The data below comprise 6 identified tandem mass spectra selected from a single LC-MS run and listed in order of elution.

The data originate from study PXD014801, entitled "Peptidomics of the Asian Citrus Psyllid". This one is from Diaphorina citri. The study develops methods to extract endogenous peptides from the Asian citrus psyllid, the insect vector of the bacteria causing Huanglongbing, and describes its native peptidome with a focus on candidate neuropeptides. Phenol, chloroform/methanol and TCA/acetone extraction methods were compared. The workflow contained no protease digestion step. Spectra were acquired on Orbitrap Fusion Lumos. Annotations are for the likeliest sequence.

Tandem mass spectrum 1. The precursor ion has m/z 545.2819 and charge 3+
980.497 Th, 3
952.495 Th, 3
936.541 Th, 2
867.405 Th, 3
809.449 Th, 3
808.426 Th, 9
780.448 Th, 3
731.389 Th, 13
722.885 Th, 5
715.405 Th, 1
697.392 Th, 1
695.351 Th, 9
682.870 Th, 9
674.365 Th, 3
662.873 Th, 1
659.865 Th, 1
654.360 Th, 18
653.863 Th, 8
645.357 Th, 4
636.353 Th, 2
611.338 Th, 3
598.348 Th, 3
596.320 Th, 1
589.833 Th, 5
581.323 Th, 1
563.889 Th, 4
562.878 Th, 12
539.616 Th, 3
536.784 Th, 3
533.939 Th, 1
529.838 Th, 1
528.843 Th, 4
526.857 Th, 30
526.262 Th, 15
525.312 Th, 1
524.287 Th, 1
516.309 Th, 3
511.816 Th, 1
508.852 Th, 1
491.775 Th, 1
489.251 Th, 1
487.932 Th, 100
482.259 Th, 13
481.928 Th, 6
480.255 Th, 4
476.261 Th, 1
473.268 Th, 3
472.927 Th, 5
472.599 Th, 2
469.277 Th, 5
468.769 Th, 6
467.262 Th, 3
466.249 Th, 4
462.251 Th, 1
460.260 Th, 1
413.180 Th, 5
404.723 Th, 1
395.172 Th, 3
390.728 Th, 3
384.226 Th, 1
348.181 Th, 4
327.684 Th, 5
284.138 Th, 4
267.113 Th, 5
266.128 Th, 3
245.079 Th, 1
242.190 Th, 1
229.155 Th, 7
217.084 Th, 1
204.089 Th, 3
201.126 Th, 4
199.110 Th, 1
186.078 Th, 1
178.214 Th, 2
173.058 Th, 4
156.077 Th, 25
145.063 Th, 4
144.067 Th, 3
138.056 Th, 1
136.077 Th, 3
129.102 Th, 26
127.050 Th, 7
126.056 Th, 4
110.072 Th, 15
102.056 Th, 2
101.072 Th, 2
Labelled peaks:
  156.077 y1+
  284.138 y2+
  413.180 y3+
  526.262 y4+
  654.360 y5+
  327.684 y5++
  384.226 y6++
  491.775 y8++
  682.870 y11++
  731.389 y12++
  487.932 y12+++
  173.058 b2+
  867.405 b8+
  980.497 b9+
  611.338 b11++
  266.128 y2-H2O+
  267.113 y2-NH3+
  395.172 y3-H2O+
  636.353 y5-H2O+
  674.365 y11-NH3++
  722.885 y12-NH3++
  145.063 a2+
  952.495 a9+
  539.616 prec-NH3+++
  480.255 int(PPRE)
  695.351 int(PPRETN)
  101.072 immonium Q
  102.056 immonium E
  110.072 immonium H
Candidate sequences:
- GDPPRETNIKIEQH, probability 99%
Chemical formula: C69H112N22O24 | Precursor error: +1.2 ppm | Intensity explained: 54% | Bond coverage: 9 of 13 | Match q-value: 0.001

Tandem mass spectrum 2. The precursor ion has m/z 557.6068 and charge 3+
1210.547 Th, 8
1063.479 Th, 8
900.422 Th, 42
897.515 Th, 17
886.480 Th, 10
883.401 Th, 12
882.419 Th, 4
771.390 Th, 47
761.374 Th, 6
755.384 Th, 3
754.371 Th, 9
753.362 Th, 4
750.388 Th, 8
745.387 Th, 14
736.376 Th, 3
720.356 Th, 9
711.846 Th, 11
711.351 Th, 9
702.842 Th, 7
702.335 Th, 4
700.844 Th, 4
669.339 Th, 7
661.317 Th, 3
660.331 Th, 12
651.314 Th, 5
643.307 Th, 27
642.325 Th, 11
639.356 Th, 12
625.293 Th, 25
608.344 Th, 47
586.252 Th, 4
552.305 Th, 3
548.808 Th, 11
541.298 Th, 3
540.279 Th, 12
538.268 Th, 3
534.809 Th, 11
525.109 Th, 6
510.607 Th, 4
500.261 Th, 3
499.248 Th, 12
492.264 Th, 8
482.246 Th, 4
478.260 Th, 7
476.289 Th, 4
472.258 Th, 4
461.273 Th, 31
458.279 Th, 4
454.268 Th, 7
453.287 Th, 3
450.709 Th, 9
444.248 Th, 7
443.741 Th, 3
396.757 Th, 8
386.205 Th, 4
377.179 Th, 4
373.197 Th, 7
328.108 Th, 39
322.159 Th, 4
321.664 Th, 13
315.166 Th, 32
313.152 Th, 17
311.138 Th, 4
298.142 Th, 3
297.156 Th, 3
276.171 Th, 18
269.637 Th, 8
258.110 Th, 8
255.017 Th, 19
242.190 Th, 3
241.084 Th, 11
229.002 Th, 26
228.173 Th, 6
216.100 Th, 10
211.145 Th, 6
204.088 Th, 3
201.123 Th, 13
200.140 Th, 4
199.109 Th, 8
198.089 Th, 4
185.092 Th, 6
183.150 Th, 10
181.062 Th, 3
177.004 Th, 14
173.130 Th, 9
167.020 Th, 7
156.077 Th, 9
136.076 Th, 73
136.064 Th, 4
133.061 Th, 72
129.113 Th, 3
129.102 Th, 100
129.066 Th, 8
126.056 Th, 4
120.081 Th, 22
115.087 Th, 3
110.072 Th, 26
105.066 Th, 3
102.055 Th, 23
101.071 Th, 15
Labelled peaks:
  133.061 y1+
  461.273 y4+
  608.344 y5+
  771.390 y6+
  386.205 y6++
  200.140 b2+
  315.166 b3+
  499.248 b5+
  643.307 b7+
  322.159 b7++
  900.422 b9+
  450.709 b9++
  1063.479 b10+
  1210.547 b11+
  720.356 b13++
  444.248 y4-NH3+
  754.371 y6-NH3+
  882.419 y7-H2O+
  297.156 b3-H2O+
  298.142 b3-NH3+
  538.268 b6-H2O+
  269.637 b6-H2O++
  625.293 b7-H2O+
  313.152 b7-H2O++
  753.362 b8-H2O+
  377.179 b8-H2O++
  661.317 b12-NH3++
  711.351 b13-H2O++
  761.374 b14-NH3++
  173.130 int(TV-CO)
  185.092 int(PS)
  198.089 int(SQ-H2O)
  201.123 int(TV)
  216.100 int(SQ)
  258.110 int(QE)
  276.171 int(FK)
  311.138 int(YF)
  476.289 int(FKTV)
  586.252 int(PSGSQE)
  101.071 immonium Q
  102.055 immonium E
  120.081 immonium F
  136.076 immonium Y
  711.846 b13-H2O++ iso1
Candidate sequences:
- KADPSGSQEYFKTVN, probability 99%
Chemical formula: C73H111N19O26 | Precursor error: +2.3 ppm | Intensity explained: 55% | Bond coverage: 9 of 14 | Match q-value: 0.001 | Protein match: thioredoxin-dependent peroxiredoxin (LOC103507521, A0A1S4E9G9) | Species: Diaphorina citri

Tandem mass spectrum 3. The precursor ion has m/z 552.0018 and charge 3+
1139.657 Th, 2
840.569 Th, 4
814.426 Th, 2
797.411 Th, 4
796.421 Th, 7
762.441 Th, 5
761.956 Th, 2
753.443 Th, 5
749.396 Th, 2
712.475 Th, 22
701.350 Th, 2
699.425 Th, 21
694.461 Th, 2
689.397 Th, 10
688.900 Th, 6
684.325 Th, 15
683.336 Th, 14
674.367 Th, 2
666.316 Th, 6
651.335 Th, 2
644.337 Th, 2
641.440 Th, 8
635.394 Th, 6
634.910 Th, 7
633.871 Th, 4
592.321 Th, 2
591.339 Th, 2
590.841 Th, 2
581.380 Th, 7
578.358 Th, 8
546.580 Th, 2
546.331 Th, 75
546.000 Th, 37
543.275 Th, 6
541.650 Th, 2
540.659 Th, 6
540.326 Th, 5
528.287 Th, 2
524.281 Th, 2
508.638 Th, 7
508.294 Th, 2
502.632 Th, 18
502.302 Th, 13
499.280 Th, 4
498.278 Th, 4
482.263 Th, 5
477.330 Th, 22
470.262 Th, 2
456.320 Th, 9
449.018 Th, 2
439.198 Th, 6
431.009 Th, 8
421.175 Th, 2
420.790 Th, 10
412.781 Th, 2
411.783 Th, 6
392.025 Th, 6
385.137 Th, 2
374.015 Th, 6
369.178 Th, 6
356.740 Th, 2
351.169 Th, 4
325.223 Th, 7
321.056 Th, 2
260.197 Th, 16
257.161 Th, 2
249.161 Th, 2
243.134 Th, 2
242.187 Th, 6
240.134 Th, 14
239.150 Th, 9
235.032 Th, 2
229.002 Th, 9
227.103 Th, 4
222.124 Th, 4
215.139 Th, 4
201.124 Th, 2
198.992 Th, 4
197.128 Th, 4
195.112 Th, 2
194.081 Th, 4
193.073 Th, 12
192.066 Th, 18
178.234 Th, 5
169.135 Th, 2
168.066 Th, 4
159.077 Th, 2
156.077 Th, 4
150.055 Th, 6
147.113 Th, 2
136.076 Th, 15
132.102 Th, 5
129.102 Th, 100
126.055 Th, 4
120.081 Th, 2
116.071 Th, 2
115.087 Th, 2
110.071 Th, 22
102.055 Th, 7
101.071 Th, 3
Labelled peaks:
  132.102 y1+
  260.197 y2+
  456.320 y4+
  641.440 y6+
  712.475 y7+
  356.740 y7++
  840.569 y8+
  420.790 y8++
  477.330 y9++
  578.358 y11++
  634.910 y12++
  699.425 y13++
  257.161 b2+
  499.280 b4+
  701.350 b6+
  814.426 b7+
  761.956 b14++
  242.187 y2-H2O+
  239.150 b2-H2O+
  240.134 b2-NH3+
  120.081 b2-H2O++
  369.178 b3-NH3+
  482.263 b4-NH3+
  683.336 b6-H2O+
  684.325 b6-NH3+
  796.421 b7-H2O+
  797.411 b7-NH3+
  498.278 b9-H2O++
  590.841 b11-H2O++
  591.339 b11-NH3++
  688.900 b13-H2O++
  689.397 b13-NH3++
  753.443 b14-NH3++
  101.071 a1+
  546.000 prec-H2O+++
  546.331 prec-NH3+++
  169.135 int(PV-CO)
  197.128 int(PV)
  201.124 int(LS)
  215.139 int(EL-CO)
  243.134 int(EL)
  325.223 int(KPV)
  102.055 immonium E
Candidate sequences:
- QKELSDLKAGKPVKI, probability 99%
Chemical formula: C74H132N20O22 | Precursor error: +0.6 ppm | Intensity explained: 51% | Bond coverage: 10 of 14 | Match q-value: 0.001

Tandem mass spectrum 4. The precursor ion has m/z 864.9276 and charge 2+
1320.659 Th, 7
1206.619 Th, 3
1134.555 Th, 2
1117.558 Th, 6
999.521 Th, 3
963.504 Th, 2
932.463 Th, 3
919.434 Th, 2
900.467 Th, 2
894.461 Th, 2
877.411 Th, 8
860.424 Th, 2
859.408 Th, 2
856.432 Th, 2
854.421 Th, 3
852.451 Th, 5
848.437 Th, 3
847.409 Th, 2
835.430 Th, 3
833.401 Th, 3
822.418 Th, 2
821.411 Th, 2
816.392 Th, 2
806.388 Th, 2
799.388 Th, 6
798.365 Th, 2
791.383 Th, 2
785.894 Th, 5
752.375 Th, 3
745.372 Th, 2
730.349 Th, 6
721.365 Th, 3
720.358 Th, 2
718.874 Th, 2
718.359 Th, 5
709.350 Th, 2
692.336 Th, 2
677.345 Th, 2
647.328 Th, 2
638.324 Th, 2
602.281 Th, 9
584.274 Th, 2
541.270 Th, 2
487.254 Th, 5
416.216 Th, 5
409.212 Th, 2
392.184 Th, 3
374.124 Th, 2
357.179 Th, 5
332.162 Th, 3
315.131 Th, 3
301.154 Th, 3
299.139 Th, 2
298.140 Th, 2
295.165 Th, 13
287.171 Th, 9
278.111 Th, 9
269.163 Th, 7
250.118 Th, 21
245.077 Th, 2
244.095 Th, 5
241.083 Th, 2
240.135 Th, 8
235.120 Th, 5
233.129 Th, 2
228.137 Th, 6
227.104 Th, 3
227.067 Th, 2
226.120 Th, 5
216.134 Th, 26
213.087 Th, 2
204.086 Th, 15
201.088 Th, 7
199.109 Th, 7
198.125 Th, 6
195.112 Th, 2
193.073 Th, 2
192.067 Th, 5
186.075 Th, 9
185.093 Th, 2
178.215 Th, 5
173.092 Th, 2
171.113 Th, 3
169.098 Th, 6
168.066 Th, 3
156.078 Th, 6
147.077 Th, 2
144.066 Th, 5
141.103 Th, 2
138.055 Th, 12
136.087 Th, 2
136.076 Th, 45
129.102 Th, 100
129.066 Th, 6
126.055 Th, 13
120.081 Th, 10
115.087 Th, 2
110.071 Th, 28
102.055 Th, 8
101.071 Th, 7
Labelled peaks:
  295.165 y2+
  409.212 y3+
  852.451 y7+
  999.521 y8+
  821.411 y14++
  216.134 b2+
  287.171 b3+
  416.216 b4+
  487.254 b5+
  602.281 b6+
  730.349 b7+
  877.411 b8+
  1134.555 b10+
  1320.659 b12+
  799.388 b14++
  392.184 y3-NH3+
  835.430 y7-NH3+
  198.125 b2-H2O+
  199.109 b2-NH3+
  269.163 b3-H2O+
  584.274 b6-H2O+
  859.408 b8-H2O+
  709.350 b13-NH3++
  856.432 prec-NH3++
  301.154 int(SVN)
  315.131 int(ADQ)
  101.071 immonium Q
  102.055 immonium E
  120.081 immonium F
  136.076 immonium Y
Candidate sequences:
- SKAEADQFKESVNYL, probability 99%
Chemical formula: C76H117N19O27 | Precursor error: +2.3 ppm | Intensity explained: 35% | Bond coverage: 12 of 14 | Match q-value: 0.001 | Protein match: Uncharacterized protein LOC103517373 isoform X1 (LOC103517373, A0A1S3DF03) | Species: Diaphorina citri

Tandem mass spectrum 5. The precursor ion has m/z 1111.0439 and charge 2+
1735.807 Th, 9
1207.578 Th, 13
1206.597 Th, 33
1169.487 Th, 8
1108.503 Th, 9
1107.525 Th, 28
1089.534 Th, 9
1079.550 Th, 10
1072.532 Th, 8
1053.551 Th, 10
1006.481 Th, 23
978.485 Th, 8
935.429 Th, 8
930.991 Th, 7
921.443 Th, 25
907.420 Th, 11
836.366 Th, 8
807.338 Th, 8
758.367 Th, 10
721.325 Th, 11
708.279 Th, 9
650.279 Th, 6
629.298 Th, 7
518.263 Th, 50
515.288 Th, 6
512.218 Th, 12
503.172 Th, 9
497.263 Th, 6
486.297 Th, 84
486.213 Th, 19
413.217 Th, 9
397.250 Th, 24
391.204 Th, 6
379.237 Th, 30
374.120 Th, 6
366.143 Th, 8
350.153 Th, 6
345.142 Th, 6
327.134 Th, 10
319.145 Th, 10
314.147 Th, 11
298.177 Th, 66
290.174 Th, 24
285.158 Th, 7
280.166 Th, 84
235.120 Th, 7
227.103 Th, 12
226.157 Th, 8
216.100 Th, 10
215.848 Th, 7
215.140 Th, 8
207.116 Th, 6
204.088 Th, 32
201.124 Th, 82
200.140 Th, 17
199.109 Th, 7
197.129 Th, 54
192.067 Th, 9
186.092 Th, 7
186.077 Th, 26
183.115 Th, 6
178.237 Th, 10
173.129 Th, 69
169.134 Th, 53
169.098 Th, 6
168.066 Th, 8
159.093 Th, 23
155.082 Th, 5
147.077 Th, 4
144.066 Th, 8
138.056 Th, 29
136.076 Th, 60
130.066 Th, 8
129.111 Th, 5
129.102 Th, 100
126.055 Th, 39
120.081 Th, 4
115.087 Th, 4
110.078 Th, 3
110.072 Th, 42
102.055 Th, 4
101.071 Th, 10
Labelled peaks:
  290.174 y3+
  486.297 y5+
  201.124 b2+
  515.288 b5+
  758.367 b8+
  921.443 b9+
  1107.525 b10+
  1206.597 b11+
  1735.807 b16+
  183.115 b2-H2O+
  173.129 a2+
  280.166 int(PVT-H2O)
  285.158 int(VGQ)
  298.177 int(PVT)
  314.147 int(GQQ)
  327.134 int(QSE-H2O)
  345.142 int(QSE)
  397.250 int(PVTV)
  413.217 int(VGQQ)
  101.071 immonium Q
  102.055 immonium E
  136.076 immonium Y
  159.093 immonium W
Candidate sequences:
- TVAKDGGEYWVGQQSEPVTVA, probability 90%
Chemical formula: C98H149N25O34 | Precursor error: +1.5 ppm | Intensity explained: 44% | Bond coverage: 8 of 20 | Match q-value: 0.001 | Protein match: Defense protein Hdd11 (LOC103508820, A0A1S3D1V1) | Species: Diaphorina citri

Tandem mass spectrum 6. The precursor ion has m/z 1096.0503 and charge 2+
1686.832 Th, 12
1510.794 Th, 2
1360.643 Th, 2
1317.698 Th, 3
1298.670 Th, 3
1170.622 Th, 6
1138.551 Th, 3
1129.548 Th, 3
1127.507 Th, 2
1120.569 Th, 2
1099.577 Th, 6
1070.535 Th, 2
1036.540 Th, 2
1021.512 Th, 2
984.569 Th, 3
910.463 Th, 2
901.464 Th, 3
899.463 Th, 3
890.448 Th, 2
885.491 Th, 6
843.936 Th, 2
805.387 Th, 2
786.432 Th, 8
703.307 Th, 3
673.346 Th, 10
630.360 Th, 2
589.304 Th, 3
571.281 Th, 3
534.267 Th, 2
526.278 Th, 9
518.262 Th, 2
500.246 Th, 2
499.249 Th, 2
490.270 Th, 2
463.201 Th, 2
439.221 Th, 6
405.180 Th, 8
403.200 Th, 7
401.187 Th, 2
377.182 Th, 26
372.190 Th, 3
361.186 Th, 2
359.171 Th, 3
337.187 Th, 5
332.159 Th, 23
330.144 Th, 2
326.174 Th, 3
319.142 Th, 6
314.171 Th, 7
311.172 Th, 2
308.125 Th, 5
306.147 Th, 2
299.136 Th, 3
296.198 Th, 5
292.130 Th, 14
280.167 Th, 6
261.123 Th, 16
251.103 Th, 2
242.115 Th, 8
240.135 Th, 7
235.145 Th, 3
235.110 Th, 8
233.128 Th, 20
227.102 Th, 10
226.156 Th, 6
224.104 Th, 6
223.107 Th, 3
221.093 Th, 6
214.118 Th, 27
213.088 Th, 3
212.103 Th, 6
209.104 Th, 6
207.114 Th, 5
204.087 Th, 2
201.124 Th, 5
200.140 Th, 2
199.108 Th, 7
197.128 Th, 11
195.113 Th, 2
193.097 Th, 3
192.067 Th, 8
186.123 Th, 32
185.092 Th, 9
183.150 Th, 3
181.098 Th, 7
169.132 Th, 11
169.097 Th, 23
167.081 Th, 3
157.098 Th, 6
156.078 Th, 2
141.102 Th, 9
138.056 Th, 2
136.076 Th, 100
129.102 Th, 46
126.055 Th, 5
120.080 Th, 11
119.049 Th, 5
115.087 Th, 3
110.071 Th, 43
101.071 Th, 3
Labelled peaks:
  526.278 y4+
  673.346 y5+
  786.432 y6+
  885.491 y7+
  984.569 y8+
  1099.577 y9+
  1170.622 y10+
  1317.698 y11+
  1686.832 y15+
  843.936 y15++
  214.118 b2+
  377.182 b3+
  129.102 y1-H2O+
  372.190 y3-NH3+
  899.463 y16-NH3++
  359.171 b3-H2O+
  186.123 a2+
  212.103 int(PN)
  292.130 int(YQ)
  299.136 int(PNS)
  306.147 int(SAF)
  314.171 int(DVV)
  405.180 int(AFAD)
  101.071 immonium Q
  110.071 immonium H
  120.080 immonium F
  136.076 immonium Y
Candidate sequences:
- NVYQPNSAFADVVIFHQNK, probability 99%
Chemical formula: C100H147N27O29 | Precursor error: +0.1 ppm | Intensity explained: 52% | Bond coverage: 11 of 18 | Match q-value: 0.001